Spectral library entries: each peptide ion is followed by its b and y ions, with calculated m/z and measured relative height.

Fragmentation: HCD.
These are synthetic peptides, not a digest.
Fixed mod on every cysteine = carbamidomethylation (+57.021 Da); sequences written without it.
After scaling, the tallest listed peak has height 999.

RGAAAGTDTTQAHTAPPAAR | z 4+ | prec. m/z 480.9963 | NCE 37
• 175.119:283 y1
• 246.156:72 y2
• 256.153:185 y5²⁺
• 285.167:160 b3
• 356.204:848 b4
• 410.725:82 y8²⁺
• 414.246:321 y4
• 427.241:626 b5
• 484.263:599 b6
• 510.273:77 y10²⁺
• 511.299:999 y5
• 560.797:154 y11²⁺
• 582.336:476 y6
• 585.310:93 b7
• 611.320:91 y12²⁺
• 683.383:652 y7
• 700.337:150 b8
• 783.387:65 y16²⁺
• 820.442:312 y8
• 891.480:182 y9
• 1019.538:62 y10

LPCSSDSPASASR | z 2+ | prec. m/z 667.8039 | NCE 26
• 211.144:84 b2
• 371.175:60 b3
• 458.207:30 b4
• 562.735:183 y11²⁺
• 588.310:81 y6
• 611.262:999 y12²⁺
• 660.266:64 b6
• 675.342:135 y7
• 747.298:25 b7
• 790.369:76 y8
• 877.401:108 y9
• 964.433:155 y10
• 1002.420:27 b10
• 1124.464:176 y11

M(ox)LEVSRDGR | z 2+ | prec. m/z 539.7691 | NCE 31
• 175.119:61 y1
• 232.140:999 y2
• 261.127:60 b2
• 345.188:137 y6²⁺
• 347.167:33 y3
• 390.169:57 b3
• 409.709:31 y7²⁺
• 466.251:34 y8²⁺
• 489.238:18 b4
• 590.300:10 y5
• 689.369:29 y6
• 732.371:9 b6
• 818.411:34 y7
• 847.398:437 b7
• 904.419:10 b8

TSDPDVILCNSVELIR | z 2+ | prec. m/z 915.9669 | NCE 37
• 175.119:274 y1
• 189.087:38 b2
• 288.203:68 y2
• 304.114:144 b3
• 401.287:156 y3
• 516.194:58 b5
• 530.330:97 y4
• 615.262:157 b6
• 629.398:57 y5
• 716.430:117 y6
• 728.346:41 b7
• 830.473:200 y7
• 990.504:637 y8
• 1001.461:12 b9
• 1103.588:999 y9
• 1216.672:746 y10
• 1315.740:126 y11
• 1430.767:84 y12
• 1527.820:114 y13
• 1642.847:19 y14

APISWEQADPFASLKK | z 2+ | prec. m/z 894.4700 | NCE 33
• 147.113:67 y1
• 169.097:438 b2
• 275.208:144 y2
• 282.181:112 b3
• 369.213:206 b4
• 388.292:56 y3
• 475.324:152 y4
• 546.361:87 y5
• 555.293:40 b5
• 617.327:12 y11²⁺
• 684.335:106 b6
• 693.429:16 y6
• 710.367:23 y12²⁺
• 753.883:96 y13²⁺
• 790.482:999 y7
• 810.425:19 y14²⁺
• 812.394:75 b7
• 858.951:118 y15²⁺
• 883.431:29 b8
• 905.509:149 y8
• 976.546:192 y9
• 998.458:179 b9
• 1104.605:191 y10
• 1233.647:300 y11
• 1242.579:16 b11
• 1419.727:164 y12
• 1506.759:251 y13
• 1619.843:73 y14

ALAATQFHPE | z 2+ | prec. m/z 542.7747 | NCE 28
• 148.060:9 y1
• 185.128:999 b2
• 245.113:152 y2
• 256.166:507 b3
• 327.203:93 b4
• 329.153:9 y5²⁺
• 379.677:103 y6²⁺
• 382.172:109 y3
• 415.196:23 y7²⁺
• 428.250:22 b5
• 450.714:41 y8²⁺
• 469.248:1 b9²⁺
• 507.256:37 y9²⁺
• 529.241:103 y4
• 556.309:9 b6
• 657.299:92 y5
• 703.377:4 b7
• 758.347:268 y6
• 829.384:255 y7
• 840.436:8 b8
• 900.421:567 y8
• 1013.505:5 y9

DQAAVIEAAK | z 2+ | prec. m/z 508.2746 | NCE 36
• 147.113:364 y1
• 218.150:230 y2
• 244.093:999 b2
• 289.187:426 y3
• 315.130:319 b3
• 386.167:55 b4
• 418.230:254 y4
• 531.314:355 y5
• 630.382:272 y6
• 701.419:357 y7
• 772.456:369 y8